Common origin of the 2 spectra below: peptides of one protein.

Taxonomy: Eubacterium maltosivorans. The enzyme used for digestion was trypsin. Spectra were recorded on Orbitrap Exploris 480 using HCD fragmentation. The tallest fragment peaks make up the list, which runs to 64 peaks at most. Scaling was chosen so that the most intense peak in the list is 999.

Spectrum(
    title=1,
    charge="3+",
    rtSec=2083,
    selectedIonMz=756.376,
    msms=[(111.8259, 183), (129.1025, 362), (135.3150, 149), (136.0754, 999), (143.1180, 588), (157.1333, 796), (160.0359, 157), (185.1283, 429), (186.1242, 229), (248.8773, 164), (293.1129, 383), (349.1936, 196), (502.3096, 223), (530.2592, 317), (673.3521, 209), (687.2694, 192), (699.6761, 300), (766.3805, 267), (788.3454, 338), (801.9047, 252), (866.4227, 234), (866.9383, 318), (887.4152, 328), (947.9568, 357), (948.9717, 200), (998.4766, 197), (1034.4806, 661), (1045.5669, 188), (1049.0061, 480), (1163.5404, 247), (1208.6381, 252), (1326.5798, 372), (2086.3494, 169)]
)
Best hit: GITTYEAADHYAMDIIKAGRA
Conf.: 99%
Identified fragments:
ion	m/z
immonium Y	136.0754
a2	143.1180
y19(2+)	1049.0061
y17(2+)	947.9568
y14(2+)	766.3805
y11	1208.6381
y15(2+)	801.9047
y16(2+)	866.4227
y5	502.3096
y12(2+)	673.3521
y18(2+)	998.4766
y10	1045.5669
Apparently also in the isolation window: ALYEFVEEYGKY [z=2] - b2 185.1283, y4 530.2592, y6 788.3454, y7 887.4152, y8 1034.4806, y10 1326.5798

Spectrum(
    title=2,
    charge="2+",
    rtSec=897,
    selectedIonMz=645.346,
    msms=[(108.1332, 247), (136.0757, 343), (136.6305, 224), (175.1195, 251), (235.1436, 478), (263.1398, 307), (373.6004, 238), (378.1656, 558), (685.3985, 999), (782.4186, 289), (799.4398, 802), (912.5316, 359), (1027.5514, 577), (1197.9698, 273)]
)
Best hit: VYDINPDAVKR
Conf.: 99%
Identified fragments:
ion	m/z
y6	685.3985
y7	799.4398
y9	1027.5514
b3	378.1656
a2	235.1436
y8	912.5316
immonium Y	136.0757
b2	263.1398
y7-NH3	782.4186
y1	175.1195

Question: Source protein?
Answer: Glu/Leu/Phe/Val dehydrogenase (CPZ25_019405, A0A4P9CF56).

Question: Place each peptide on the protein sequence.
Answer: VYDINPDAVKR (198-208), GITTYEAADHYAMDIIKAGRA (327-347).

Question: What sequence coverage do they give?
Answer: 32 of 347 residues; coverage 9%.